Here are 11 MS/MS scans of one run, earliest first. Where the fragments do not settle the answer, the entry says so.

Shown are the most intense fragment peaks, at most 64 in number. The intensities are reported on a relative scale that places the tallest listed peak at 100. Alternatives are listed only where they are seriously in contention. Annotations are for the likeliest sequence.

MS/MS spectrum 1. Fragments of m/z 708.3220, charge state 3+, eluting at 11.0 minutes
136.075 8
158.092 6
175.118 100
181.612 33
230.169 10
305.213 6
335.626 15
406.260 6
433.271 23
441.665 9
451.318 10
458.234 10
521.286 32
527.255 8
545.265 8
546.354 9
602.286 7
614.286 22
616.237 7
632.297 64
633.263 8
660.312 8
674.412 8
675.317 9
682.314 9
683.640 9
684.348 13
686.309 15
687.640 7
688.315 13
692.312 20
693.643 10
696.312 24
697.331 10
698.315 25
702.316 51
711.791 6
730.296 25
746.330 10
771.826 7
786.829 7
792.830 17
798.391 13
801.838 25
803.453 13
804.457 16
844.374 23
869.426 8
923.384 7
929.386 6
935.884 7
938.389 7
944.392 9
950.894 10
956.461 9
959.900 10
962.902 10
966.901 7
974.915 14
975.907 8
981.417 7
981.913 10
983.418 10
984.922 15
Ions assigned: y(1) +R 175.118, y(4) +GPE 458.234, y(5) +S 545.265, y(6) +S 632.297, y(8)^2+ +PD(k) 441.665, y(15)^2+ 801.838, b(1) +(tmtpro)-T 406.260, b(2) +D 521.286, b(3) +Y 684.348, b(4) +N 798.391, b(5) +A 869.426, b(6) +S 956.461, y(1)-NH3 158.092, y(5)-H2O 527.255, y(6)-H2O 614.286, y(14)-NH3^2+ 711.791, y(15)-H2O^2+ 792.830, prec-H2O^3+ 702.316, imm. Y 136.075, cleaved tag 305.213
Proposed peptide: (tmtpro)-TDYNASVSVPDSSGPER and a potassium ion in place of a proton (+37.956 Da), position not fixed by the fragments
Confidence: 90%

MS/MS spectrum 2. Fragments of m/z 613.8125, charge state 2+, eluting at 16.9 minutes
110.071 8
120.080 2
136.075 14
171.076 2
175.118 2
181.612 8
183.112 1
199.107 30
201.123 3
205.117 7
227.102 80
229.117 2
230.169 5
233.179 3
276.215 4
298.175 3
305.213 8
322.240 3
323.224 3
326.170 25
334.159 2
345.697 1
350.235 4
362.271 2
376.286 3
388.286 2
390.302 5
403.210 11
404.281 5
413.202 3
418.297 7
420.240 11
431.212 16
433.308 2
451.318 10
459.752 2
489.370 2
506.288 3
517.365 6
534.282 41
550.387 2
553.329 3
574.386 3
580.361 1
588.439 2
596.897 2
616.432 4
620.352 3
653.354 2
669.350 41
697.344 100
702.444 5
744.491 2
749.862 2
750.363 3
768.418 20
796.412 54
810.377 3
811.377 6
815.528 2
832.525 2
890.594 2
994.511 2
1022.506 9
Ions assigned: y(2) +SV 205.117, y(3) +E 334.159, y(4) +P 431.212, b(2) +(tmtpro)-TF 553.329, b(4) +NE 796.412, b(6) +PE 1022.506, y(4)-H2O 413.202, a(4) 768.418, a(6) 994.511, imm. F 120.080, cleaved tag 305.213
Proposed peptide: (tmtpro)-TFNEPESV
Confidence: 95%

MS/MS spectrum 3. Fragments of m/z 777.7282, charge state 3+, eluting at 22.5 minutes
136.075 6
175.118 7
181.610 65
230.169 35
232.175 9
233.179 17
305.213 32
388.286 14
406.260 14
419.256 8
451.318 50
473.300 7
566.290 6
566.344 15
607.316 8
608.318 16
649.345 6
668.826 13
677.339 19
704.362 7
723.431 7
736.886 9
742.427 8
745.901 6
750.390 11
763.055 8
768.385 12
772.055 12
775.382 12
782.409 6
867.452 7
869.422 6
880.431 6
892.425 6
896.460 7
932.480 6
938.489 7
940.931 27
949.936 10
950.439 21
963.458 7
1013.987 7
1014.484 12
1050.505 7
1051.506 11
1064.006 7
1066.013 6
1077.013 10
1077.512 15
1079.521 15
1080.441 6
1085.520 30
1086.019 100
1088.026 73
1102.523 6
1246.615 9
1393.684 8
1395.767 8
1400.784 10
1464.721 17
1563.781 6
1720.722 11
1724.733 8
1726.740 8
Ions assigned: none made
Proposed peptide: no reliable match

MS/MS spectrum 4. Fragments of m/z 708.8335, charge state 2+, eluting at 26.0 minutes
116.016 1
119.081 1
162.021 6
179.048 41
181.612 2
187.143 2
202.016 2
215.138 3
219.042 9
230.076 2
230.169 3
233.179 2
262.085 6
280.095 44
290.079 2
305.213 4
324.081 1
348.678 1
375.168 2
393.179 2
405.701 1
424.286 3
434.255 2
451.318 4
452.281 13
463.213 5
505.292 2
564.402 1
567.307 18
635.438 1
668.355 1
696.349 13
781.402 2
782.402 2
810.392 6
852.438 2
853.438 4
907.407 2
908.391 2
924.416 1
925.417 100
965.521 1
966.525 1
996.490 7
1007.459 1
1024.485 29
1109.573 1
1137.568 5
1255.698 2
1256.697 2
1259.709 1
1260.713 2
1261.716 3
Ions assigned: y(1) +C(cam) 179.048, y(2) +T 280.095, y(3) +I 393.179, b(1) +(tmtpro)-F 452.281, b(2) +D 567.307, b(3) +E 696.349, b(4) +N 810.392, b(5) +D 925.417, b(6) +V 1024.485, b(7) +I 1137.568, y(2)-H2O 262.085, y(3)-H2O 375.168, b(5)-H2O 907.407, b(5)-NH3 908.391, b(6)-NH3 1007.459, a(1) 424.286, a(3) 668.355, a(4) 782.402, a(6) 996.490, a(7) 1109.573, int(IT-CO) 187.143, int(IT) 215.138, int(ND) 230.076, cleaved tag 305.213
Proposed peptide: (tmtpro)-FDENDVITC(cam)
Confidence: 99%

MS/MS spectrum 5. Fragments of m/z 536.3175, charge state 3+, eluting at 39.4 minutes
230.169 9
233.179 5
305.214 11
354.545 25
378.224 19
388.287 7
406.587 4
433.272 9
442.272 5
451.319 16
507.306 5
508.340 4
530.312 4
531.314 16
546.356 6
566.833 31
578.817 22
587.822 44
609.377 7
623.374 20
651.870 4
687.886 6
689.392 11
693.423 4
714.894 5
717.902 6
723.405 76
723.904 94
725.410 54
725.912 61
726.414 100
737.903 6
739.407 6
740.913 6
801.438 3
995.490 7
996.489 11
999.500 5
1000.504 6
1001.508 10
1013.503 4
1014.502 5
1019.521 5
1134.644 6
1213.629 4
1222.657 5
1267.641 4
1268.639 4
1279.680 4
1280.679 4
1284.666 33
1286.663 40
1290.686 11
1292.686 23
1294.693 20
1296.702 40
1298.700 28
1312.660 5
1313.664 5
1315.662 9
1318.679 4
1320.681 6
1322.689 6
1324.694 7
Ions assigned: y(1) +K(tmtpro) 451.319, y(5) 801.438, b(1) +(tmtpro)-Q 433.272, b(2) +I 546.356, b(3) +F 693.423, prec-H2O^3+ 530.312, cleaved tag 305.214
Proposed peptide: (tmtpro)-QIFLGGVDK(tmtpro) plus a sodium ion in place of a proton (+21.982 Da), site not determined
Confidence: 35%

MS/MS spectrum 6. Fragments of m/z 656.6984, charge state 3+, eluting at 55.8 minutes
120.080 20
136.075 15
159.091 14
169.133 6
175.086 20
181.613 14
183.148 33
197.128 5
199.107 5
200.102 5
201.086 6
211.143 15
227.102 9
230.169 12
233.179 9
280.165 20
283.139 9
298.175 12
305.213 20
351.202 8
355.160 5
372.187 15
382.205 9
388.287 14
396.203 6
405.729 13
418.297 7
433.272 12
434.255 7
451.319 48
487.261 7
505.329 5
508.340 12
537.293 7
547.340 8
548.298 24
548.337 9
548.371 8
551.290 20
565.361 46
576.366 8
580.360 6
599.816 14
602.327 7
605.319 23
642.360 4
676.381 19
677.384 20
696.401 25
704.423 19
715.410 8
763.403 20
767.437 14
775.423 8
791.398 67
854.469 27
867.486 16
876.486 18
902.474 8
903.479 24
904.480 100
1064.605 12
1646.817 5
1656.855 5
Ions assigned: y(1) +K(tmtpro) 451.319, y(2) +N 565.361, y(3) +M 696.401, y(4) +A 767.437, y(5) +S 854.469, y(7) +PI 1064.605, b(1) +(tmtpro)-Q 433.272, b(2) +N(deam) 548.298, b(3) +G 605.319, b(4) +W 791.398, b(5) +L 904.480, y(2)-NH3 548.337, a(4) 763.403, a(5) 876.486, int(LP-CO) 183.148, int(LP) 211.143, int(PIS-H2O) 280.165, int(PIS) 298.175, imm. W 159.091, cleaved tag 305.213
Proposed peptide: (tmtpro)-QN(deam)GWLPISAMNK(tmtpro)
Confidence: 99%

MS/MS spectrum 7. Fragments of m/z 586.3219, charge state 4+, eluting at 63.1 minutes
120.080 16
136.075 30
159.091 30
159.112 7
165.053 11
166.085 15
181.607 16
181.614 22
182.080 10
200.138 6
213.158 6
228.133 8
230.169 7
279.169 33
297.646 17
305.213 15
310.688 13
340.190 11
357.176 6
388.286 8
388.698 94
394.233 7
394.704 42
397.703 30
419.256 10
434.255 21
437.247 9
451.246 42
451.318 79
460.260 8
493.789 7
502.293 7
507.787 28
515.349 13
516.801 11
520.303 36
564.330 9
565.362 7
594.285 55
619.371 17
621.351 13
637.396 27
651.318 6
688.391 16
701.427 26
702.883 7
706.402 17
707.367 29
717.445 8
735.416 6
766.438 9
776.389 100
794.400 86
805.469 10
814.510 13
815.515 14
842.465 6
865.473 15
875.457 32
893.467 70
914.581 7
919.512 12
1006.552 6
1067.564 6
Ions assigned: y(1) +K(tmtpro) 451.318, y(2) +W 637.396, y(3) +E 766.438, y(6) +TAE 1067.564, b(1) +(tmtpro)-N 419.256, b(2) +T 520.303, b(3) +V 619.371, b(4) +S 706.402, b(5) +V 805.469, b(6) +N 919.512, y(2)-NH3^2+ 310.688, y(9)-H2O^2+ 702.883, b(2)-H2O 502.293, b(4)-H2O 688.391, int(NLE) 357.176, imm. W 159.091, cleaved tag 305.213
Proposed peptide: (tmtpro)-NTVSVNLELTAEEWK(tmtpro) selected as M+1
Confidence: 55%
Alternatives: (tmtpro)-NTVSVN(deam)LELTAEEWK(tmtpro) (prob. 35%)

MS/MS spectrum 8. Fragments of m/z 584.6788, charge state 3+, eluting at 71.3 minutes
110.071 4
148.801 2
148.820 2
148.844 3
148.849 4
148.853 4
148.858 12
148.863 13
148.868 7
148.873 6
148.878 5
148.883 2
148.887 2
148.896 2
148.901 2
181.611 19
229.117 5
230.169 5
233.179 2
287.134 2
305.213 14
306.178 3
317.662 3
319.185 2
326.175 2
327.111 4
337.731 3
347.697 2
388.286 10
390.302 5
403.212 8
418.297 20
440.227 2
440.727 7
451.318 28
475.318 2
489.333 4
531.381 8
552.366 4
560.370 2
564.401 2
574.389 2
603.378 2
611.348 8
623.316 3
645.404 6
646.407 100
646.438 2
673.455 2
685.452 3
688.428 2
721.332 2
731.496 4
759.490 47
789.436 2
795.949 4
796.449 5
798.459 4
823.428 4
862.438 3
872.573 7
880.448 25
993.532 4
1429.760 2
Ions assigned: y(1) +K(tmtpro) 451.318, y(2) +C(cam) 611.348, y(2)^2+ 306.178, y(3)^2+ +T(-h2o) 347.697, y(4) +E 823.428, y(5) +G 880.448, y(5)^2+ 440.727, y(6) +L 993.532, b(1) +(tmtpro)-I 418.297, b(2) +L 531.381, b(3) +D 646.407, b(4) +I 759.490, b(5) +L 872.573, y(4)-H2O^2+ 403.212, y(5)-H2O 862.438, a(1) 390.302, a(4) 731.496, int(LD) 229.117, cleaved tag 305.213
Proposed peptide: (tmtpro)-ILDILGET(-h2o)C(cam)K(tmtpro)
Confidence: 85%

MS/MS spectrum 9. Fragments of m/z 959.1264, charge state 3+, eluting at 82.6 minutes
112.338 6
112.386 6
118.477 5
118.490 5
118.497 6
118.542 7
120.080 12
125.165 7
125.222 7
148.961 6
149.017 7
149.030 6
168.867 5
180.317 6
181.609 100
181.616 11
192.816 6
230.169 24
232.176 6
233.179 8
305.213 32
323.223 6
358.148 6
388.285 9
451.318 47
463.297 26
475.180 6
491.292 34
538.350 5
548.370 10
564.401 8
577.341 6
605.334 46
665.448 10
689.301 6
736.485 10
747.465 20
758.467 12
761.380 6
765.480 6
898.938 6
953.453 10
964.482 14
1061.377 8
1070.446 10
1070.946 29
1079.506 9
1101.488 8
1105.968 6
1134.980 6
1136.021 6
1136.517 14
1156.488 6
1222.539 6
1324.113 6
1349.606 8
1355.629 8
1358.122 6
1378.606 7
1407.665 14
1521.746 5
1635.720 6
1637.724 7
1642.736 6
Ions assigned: none made
Proposed peptide: no reliable match

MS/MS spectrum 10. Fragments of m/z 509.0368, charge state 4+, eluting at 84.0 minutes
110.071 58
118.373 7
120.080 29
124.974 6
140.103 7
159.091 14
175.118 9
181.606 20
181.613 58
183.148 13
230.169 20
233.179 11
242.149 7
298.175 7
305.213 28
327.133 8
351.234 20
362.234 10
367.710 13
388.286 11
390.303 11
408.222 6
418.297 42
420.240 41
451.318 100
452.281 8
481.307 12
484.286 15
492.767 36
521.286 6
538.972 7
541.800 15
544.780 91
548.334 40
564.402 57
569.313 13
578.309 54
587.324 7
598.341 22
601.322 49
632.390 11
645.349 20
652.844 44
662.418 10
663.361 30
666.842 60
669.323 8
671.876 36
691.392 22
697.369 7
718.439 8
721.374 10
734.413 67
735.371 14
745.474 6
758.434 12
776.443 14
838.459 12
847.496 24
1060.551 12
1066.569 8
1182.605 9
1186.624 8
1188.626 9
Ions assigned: none made
Proposed peptide: no confident match

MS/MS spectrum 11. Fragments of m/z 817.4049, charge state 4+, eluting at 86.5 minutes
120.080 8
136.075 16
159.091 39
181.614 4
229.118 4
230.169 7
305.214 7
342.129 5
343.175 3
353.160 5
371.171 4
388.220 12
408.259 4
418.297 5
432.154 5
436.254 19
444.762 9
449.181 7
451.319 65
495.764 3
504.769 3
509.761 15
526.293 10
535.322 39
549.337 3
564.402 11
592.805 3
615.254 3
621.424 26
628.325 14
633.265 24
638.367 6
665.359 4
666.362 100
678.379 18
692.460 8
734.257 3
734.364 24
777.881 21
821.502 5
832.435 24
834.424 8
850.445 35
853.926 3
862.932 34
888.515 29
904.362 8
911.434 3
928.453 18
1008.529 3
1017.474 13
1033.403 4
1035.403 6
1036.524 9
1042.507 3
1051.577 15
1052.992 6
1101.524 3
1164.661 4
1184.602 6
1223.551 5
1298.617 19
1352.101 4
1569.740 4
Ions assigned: y(1) +K(tmtpro) 451.319, y(2) +I 564.402, y(3) +G 621.424, y(4) +A 692.460, y(5) +E 821.502, y(8) +PE(na)D 1184.602, y(8)^2+ 592.805, y(9)^2+ +A 628.325, y(11)^2+ +PD 734.364, y(12)^2+ +S 777.881, y(13)^2+ +L 834.424, y(14)^2+ +G 862.932, y(15)^2+ +M 928.453, y(17)^2+ +DL 1042.507, b(1) +(tmtpro)-M 436.254, b(2) +V 535.322, b(3) +M 666.362, b(5) +PS 850.445, b(6) +W 1036.524, b(8) +FD 1298.617, y(14)-H2O^2+ 853.926, b(5)-H2O 832.435, a(1) 408.259, a(3) 638.367, a(6) 1008.529, int(DL) 229.118, int(PSW-H2O) 353.160, int(PSW) 371.171, int(WFD) 449.181, int(PSWFD) 633.265, imm. F 120.080, imm. W 159.091, cleaved tag 305.214
Proposed peptide: (tmtpro)-MVMPSWFDLMGLSPDAPEDEAGIK(tmtpro), carrying a sodium ion in place of a proton (+21.982 Da) at an undetermined site
Confidence: 90%

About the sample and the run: Sample species: Homo sapiens. Urea lysis, reduction and alkylation, chloroform-methanol precipitation, LysC/trypsin digestion, TMT labelling, basic pH reversed-phase fractionation (96 concatenated to 24, 12 analysed), LC-MS/MS on Orbitrap Eclipse. Sample details: material: Merkel cell carcinoma cells. The peptides result from digestion with trypsin. The instrument in this experiment was Orbitrap Eclipse; ions were fragmented by HCD.